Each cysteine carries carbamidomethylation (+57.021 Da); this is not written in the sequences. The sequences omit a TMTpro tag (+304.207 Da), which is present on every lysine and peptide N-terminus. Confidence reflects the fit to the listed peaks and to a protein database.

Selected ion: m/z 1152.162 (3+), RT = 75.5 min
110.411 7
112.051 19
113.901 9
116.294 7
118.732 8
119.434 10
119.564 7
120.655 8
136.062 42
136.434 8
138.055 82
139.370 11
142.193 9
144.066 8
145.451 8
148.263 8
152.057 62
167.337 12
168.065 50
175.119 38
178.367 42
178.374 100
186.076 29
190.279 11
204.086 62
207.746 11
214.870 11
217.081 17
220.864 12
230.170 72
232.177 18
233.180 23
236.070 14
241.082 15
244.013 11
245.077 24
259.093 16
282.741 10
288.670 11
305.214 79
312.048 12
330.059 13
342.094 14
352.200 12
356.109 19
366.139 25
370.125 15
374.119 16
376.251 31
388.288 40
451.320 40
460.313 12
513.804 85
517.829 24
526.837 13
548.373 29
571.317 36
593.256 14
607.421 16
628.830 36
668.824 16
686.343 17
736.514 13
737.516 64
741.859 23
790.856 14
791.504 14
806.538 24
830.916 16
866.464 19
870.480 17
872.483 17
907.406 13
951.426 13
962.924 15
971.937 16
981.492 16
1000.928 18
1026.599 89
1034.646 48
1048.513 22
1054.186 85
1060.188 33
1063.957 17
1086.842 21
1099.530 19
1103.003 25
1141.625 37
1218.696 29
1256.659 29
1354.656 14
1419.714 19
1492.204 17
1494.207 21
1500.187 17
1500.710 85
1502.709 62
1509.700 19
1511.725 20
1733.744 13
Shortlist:
1. KS(+79.97)LDS(+79.97)DES(+79.97)EDEDDDYQQKR - probable, 90%
PTMs: phosphorylation on S2, phosphorylation on S5 and phosphorylation on S8; Chemical formula: C115[13C]21H218N29[15N]6O62P3; Theoretical neutral mass: 3453.4721 Da; Intensity explained: 32%; Bond coverage: 8 of 18; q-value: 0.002; From protein: 28 kDa heat- and acid-stable phosphoprotein (Pdap1, Q3UHX2); Residues: 56-74; Taxon: Mus musculus
Ions assigned: 175.119 [y_1] | 607.421 [y_2] | 1026.599 [y_5] | 513.804 [y_5++] | 1141.625 [y_6] | 571.317 [y_6++] | 1256.659 [y_7] | 628.830 [y_7++] | 686.343 [y_8++] | 1500.710 [y_9] | 737.516 [b_1] | 1354.656 [y_8-NH3] | 741.859 [y_9-H2O++] | 907.406 [y_12-H3PO4++] | 971.937 [y_13-H3PO4++] | 806.538 [b_2-H3PO4] | 460.313 [b_3-H3PO4++] | 1034.646 [b_4-H3PO4] | 517.829 [b_4-H3PO4++] | 356.109 [int(EDE-H2O)] | 374.119 [int(EDE)] | 305.214 [cleaved tag]

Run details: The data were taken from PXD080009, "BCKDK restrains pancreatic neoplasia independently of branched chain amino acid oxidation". The sample was taken from Mus musculus. Experimental condition: material: pancreas tissue; extract: phosphopeptide enrichment (Fe-NTA). Digestion protease: trypsin. Instrument: Orbitrap Fusion Lumos (fragmentation by HCD).